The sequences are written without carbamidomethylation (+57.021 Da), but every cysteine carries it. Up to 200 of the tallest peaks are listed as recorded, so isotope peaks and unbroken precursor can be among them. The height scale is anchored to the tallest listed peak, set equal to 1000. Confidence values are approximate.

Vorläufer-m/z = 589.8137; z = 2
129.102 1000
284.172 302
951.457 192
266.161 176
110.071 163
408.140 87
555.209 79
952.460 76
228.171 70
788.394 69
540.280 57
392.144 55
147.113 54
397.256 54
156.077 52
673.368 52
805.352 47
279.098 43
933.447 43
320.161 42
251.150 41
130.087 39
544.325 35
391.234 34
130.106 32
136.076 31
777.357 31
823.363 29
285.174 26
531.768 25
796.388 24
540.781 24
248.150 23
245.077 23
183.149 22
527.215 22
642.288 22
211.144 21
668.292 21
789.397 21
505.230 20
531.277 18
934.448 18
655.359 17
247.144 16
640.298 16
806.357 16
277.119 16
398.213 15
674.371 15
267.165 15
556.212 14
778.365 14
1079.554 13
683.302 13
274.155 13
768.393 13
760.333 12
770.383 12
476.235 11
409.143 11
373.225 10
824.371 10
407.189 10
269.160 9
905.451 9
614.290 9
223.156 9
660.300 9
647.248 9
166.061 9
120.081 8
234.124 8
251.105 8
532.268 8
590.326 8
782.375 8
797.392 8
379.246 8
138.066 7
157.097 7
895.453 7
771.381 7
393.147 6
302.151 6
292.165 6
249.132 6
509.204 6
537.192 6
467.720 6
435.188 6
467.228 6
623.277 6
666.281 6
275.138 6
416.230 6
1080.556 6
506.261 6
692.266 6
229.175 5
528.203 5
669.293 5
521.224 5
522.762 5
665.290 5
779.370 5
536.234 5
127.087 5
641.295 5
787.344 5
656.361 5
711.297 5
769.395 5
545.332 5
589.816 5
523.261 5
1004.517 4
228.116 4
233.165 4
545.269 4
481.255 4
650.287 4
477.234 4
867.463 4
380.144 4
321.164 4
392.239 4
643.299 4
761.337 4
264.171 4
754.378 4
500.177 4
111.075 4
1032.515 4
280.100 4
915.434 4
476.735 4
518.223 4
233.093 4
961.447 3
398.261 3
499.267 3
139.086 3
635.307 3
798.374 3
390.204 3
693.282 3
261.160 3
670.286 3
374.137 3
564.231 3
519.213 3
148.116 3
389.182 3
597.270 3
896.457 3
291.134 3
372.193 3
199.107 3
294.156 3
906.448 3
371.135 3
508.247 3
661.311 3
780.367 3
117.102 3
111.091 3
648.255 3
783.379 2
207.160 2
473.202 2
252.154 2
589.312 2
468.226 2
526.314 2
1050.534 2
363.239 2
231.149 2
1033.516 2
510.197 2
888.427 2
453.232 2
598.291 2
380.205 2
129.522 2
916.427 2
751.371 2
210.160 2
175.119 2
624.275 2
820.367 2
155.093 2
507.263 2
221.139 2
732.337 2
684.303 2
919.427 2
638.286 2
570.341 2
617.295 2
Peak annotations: 129.102 (y1-H2O), 284.172 (y2), 951.457 (y7), 266.161 (y2-H2O), 110.071 (imm H), 408.140 (int YDE), 555.209 (int YDEF), 952.460 (y7+i), 228.171 (b2), 788.394 (y6), 540.280 (y8^2), 392.144 (int DEF), 147.113 (y1), 397.256 (y3), 673.368 (y5), 279.098 (int YD), 933.447 (y7-H2O), 251.150 (int IH), 130.087 (y1-NH3), 544.325 (y4), 391.234 (b3), 130.106 (y1-H2O+i), 136.076 (imm Y), 285.174 (y2+i), 531.768 (y8-NH3^2), 540.781 (y8^2+i), 245.077 (int DE), 211.144 (b2-NH3), 789.397 (y6+i), 505.230 (int DEFI), 531.277 (y8-H2O^2), 934.448 (y7-H2O+i), 655.359 (y5-H2O), 277.119 (int EF), 674.371 (y5+i), 267.165 (y2-H2O+i), 556.212 (int YDEF+i), 1079.554 (y8), 770.383 (y6-H2O), 476.235 (y7^2), 409.143 (int YDE+i), 373.225 (b3-H2O), 223.156 (int IH-CO), 120.081 (imm F), 251.105 (int YD-CO), 532.268 (y8-NH3^2+i), 782.375 (b6), 379.246 (y3-H2O), 895.453 (b7), 771.381 (y6-H2O+i), 393.147 (int DEF+i), 292.165 (int KY), 467.720 (y7-NH3^2), 467.228 (y7-H2O^2), 1080.556 (y8+i), 506.261 (b4), 229.175 (b2+i), 536.234 (int KYDE), 656.361 (y5-H2O+i), 545.332 (y4+i), 589.816 (p^2), 1004.517 (a8), 233.165 (int FI-CO), 477.234 (y7^2+2i), 867.463 (a7), 392.239 (b3+i), 264.171 (int KY-CO), 754.378 (a6), 111.075 (imm H+i), 1032.515 (b8), 280.100 (int YD+i), 476.735 (y7^2+i), 398.261 (y3+i), 635.307 (b5), 390.204 (int EFI), 261.160 (int FI), 374.137 (int DEF-H2O), 148.116 (y1+i), 896.457 (b7+i), 372.193 (int EFI-H2O), 508.247 (b8-NH3^2), 783.379 (b6+i), 252.154 (int IH+i), 468.226 (y7-NH3^2+i), 526.314 (y4-H2O), 363.239 (a3), 1033.516 (b8+i), 210.160 (b2-H2O), 507.263 (b4+i), 617.295 (b5-H2O)
Candidate peptides:
1. VKYDEFIHK, probability 99%
Theoretical neutral mass: 1177.6132 Da
Precursor mass error: -0.3 ppm
Explained intensity: 80%
Bond coverage: 8 of 8
Measured neutral mass: 1177.613 Da

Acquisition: Sample conditions: run type: standard. Note that fragmentation was by HCD. The peptides are synthetic standards.